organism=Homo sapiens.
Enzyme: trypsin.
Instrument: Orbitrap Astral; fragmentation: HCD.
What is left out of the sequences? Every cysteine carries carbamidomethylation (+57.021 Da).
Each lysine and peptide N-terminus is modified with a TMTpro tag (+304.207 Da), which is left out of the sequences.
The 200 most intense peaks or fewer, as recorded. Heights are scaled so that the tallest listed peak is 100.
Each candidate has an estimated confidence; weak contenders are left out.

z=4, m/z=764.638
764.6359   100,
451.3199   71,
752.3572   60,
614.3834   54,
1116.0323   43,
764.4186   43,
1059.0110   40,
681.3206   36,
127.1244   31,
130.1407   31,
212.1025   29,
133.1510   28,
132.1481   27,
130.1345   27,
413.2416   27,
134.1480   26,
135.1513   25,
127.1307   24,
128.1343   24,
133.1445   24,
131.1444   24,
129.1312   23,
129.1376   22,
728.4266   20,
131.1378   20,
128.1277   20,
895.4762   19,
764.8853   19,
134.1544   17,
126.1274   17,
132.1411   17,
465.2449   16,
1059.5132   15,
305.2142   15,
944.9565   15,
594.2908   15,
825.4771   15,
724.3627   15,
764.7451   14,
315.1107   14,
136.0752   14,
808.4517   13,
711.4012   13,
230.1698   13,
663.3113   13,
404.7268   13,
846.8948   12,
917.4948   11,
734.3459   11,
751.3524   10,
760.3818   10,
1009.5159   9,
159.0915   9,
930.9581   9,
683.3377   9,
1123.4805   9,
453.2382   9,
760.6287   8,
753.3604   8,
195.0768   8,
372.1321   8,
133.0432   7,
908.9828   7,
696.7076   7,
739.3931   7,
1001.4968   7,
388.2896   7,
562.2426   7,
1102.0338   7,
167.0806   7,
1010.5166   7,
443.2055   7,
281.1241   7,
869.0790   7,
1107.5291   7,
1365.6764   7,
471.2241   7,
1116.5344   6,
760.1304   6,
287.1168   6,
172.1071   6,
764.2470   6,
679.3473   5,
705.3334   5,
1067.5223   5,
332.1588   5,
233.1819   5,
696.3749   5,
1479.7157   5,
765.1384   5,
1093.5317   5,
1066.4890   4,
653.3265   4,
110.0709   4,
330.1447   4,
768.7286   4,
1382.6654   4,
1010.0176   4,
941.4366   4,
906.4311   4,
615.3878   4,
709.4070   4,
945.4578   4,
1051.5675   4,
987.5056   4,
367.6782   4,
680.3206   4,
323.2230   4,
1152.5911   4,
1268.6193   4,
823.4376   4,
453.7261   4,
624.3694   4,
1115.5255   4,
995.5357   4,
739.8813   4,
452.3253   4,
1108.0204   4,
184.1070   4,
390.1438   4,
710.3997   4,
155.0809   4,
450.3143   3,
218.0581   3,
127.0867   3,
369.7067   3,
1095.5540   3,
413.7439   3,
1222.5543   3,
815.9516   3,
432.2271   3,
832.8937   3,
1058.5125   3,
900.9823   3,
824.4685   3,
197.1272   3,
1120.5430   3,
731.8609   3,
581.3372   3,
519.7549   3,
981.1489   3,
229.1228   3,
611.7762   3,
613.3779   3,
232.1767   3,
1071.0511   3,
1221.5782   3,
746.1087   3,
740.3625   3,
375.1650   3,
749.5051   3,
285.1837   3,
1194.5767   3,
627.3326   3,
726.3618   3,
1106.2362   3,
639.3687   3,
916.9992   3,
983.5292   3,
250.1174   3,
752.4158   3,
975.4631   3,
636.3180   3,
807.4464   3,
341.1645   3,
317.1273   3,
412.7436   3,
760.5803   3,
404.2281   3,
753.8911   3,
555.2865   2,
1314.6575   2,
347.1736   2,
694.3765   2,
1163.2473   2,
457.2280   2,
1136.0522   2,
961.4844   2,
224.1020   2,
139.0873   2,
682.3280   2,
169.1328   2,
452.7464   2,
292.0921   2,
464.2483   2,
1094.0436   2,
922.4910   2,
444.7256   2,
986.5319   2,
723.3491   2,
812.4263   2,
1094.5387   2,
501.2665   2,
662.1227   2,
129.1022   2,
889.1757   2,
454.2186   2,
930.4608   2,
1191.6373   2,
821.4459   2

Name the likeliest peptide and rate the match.
CESAPGCGVWQRPVIDNPNYK, probability 0.99

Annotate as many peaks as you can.
reporter ion = 126.1274; internal PG-CO = 127.0867; reporter ion = 127.1244; reporter ion = 127.1307; reporter ion = 128.1277; reporter ion = 128.1343; reporter ion = 129.1312; reporter ion = 129.1376; reporter ion = 130.1345; reporter ion = 130.1407; reporter ion = 131.1378; reporter ion = 131.1444; reporter ion = 132.1411; reporter ion = 132.1481; imm(C(cam)) = 133.0432; reporter ion = 133.1445; reporter ion = 133.1510; reporter ion = 134.1480; reporter ion = 134.1544; reporter ion = 135.1513; imm(Y) = 136.0752; internal PG = 155.0809; imm(W) = 159.0915; internal PV-CO = 169.1328; internal NP-CO = 184.1070; internal PV = 197.1272; internal NP = 212.1025; internal GC = 218.0581; cleaved tag = 305.2142; internal PGC = 315.1107; internal CGV = 317.1273; internal PGCG = 372.1321; internal PNY = 375.1650; y4-NH3++ = 404.7268; y4++ = 413.2416; y4++ isotope = 413.7439; y1+ = 451.3199; y1+ isotope = 452.3253; b1+ = 465.2449; b2+ = 594.2908; y2+ = 614.3834; y2+ isotope = 615.3878; a3+ = 653.3265; b3-H2O+ = 663.3113; b3+ = 681.3206; b3+ isotope = 682.3280; y3-NH3+ = 711.4012; a4+ = 724.3627; y3+ = 728.4266; b4-H2O+ = 734.3459; b4+ = 752.3572; b4+ isotope = 753.3604; prec-H2O++++ = 760.1304; prec-NH3++++ = 760.3818; prec-NH3++++ isotope = 760.6287; prec++++ = 764.6359; prec++++ isotope = 764.8853; prec++++ 2nd isotope = 765.1384; y17+++ = 768.7286; y4-NH3+ = 808.4517; y11-NH3++ = 815.9516; y11++ = 824.4685; y4+ = 825.4771; b12++ = 846.8948; b6+ = 906.4311; y12-NH3++ = 908.9828; y12++ = 917.4948; y5-NH3+ = 922.4910; b14++ = 944.9565; b14++ isotope = 945.4578; y14-H2O++ = 986.5319; y14++ = 995.5357; b15++ = 1001.4968; b16++ = 1059.0110; b16++ isotope = 1059.5132; y16-NH3++ = 1095.5540; b17-NH3++ = 1107.5291; b17++ = 1116.0323; b17++ isotope = 1116.5344; b8+ = 1123.4805; y17++ = 1152.5911; b19++ = 1221.5782; b9+ = 1222.5543

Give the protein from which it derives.
Calnexin (CANX, P27824), residues 360 to 380.

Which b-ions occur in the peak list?
b1, b2, b3, b4, b6, b8, b9, b12, b14, b15, b16, b17 and b19.

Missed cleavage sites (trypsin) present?
No missed sites.